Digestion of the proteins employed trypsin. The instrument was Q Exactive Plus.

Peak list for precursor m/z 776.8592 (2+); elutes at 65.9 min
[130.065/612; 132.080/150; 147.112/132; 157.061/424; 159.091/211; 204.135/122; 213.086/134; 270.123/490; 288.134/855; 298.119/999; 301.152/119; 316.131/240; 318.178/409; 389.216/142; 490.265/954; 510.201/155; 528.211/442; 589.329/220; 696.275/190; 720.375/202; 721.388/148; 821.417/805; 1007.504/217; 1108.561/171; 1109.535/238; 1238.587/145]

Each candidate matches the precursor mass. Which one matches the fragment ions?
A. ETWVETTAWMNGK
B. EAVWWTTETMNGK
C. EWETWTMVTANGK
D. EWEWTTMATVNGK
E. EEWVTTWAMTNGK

Candidate C, EWETWTMVTANGK. The b and y ions that match come to 3 for A, 3 for B, 11 for C, 8 for D and 4 for E.

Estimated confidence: 99%
What each peak is:
147.112,y_1
159.091,imm(W)
204.135,y_2
288.134,a_2
298.119,b_2-H2O
301.152,y_3-NH3
316.131,b_2
318.178,y_3
389.216,y_4
490.265,y_5
528.211,b_4-H2O
589.329,y_6
720.375,y_7
821.417,y_8
1007.504,y_9
1108.561,y_10